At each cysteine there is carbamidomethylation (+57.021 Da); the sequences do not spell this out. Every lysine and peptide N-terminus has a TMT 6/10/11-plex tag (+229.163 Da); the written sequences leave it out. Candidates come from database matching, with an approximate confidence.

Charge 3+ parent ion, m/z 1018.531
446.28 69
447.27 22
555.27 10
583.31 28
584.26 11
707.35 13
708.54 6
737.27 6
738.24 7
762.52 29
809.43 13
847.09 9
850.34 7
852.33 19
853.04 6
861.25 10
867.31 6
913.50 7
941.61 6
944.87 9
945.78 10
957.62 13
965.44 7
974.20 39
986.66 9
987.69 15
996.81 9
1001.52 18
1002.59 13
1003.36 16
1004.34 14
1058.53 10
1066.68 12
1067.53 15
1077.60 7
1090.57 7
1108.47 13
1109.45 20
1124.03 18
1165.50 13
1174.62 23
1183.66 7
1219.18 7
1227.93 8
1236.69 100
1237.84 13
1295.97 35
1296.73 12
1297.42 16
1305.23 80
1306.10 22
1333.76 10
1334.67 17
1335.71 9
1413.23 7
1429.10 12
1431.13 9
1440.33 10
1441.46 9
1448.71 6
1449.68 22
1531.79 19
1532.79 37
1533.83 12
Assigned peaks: 707.35 -> y7, 965.44 -> y9 +EE, 1333.76 -> y13, 1531.79 -> y15 +PT, 1066.68 -> y19 2+, 446.28 -> b2 +TD, 809.43 -> b5 +HPE, 1108.47 -> b8 +IGE, 861.25 -> b12 2+, 1001.52 -> b15 2+ +PAL, 1440.33 -> b24 2+, 1090.57 -> b8-H2O, 555.27 -> a3 or b8 2+, 944.87 -> y16 2+ or b14 2+, 1165.50 -> y11 or b9, 447.27 -> b2 M+1, 708.54 -> y7 M+1
Best candidate: TDHPEIGEGKPTPALSEEASSSSIR
Certainty: very high
Modifications: only the fixed ones
Elemental formula: C124[13C]8H215N33[15N]2O47
Monoisotopic mass: 3052.5719 Da
Intensity explained: 24%
From protein: MICOS complex subunit MIC60 (IMMT, Q16891)
Location: 171-195
Measured neutral mass: 3052.571 Da
Residues the ladder does not order: T1-D2, H3-E5, G7-E8, G9-K10, P11-T12, P13-L15, A19-I24

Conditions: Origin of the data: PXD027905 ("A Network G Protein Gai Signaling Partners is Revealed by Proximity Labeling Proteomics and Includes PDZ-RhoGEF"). Taxon: Homo sapiens. Peptides were produced with trypsin as the protease. The instrument was Orbitrap Fusion, and the fragmentation method was CID. MS2 resolution: low (0.5 m/z tolerance).